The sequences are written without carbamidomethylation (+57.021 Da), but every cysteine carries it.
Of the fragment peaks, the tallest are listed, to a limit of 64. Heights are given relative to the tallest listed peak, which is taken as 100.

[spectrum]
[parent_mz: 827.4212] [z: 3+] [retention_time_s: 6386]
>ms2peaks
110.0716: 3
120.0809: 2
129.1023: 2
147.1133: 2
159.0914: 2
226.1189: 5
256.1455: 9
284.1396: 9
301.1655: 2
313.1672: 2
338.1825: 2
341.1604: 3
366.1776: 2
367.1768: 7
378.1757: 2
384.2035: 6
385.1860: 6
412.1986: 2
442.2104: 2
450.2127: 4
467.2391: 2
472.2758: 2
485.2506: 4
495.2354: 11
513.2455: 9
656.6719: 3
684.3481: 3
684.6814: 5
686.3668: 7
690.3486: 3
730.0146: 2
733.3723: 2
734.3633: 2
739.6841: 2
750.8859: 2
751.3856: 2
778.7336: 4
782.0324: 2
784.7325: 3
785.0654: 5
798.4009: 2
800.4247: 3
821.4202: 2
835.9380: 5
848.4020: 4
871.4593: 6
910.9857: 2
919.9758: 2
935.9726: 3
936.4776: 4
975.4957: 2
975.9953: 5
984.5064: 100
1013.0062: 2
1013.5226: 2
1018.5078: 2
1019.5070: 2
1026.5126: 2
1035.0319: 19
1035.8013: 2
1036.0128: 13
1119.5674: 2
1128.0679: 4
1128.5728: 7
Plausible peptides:
#1 AGPWTPEAAVEHPEAVRQLHRE (confidence 90%)
Chemical formula: C109H166N34O33
Share of listed intensity explained: 76%
Bonds covered: 10 of 21
Measured neutral mass: 2479.242 Da
Order not shown by the fragments: A1-G2, H12-E22
Explained peaks:
686.3668: y_11++
750.8859: y_12++
800.4247: y_13++
835.9380: y_14++
871.4593: y_15++
935.9726: y_16++
984.5064: y_17++
1035.0319: y_18++
1128.0679: y_19++
784.7325: y_20+++
226.1189: b_3
412.1986: b_4
513.2455: b_5
975.4957: y_17-H2O++
975.9953: y_17-NH3++
1026.5126: y_18-NH3++
1119.5674: y_19-NH3++
495.2354: b_5-H2O
384.2035: a_4
485.2506: a_5
821.4202: precursor-H2O+++
256.1455: int(PW-CO)
284.1396: int(PW)
341.1604: int(GPW)
366.1776: int(VEH)
367.1768: int(PWT-H2O)
385.1860: int(PWT)
442.2104: int(GPWT)
110.0716: imm. H
159.0914: imm. W
751.3856: y_12++ isotope
785.0654: y_20+++ isotope
936.4776: y_16++ isotope
1128.5728: y_19++ isotope

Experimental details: The specimen is from Homo sapiens. The data were collected using HCD fragmentation.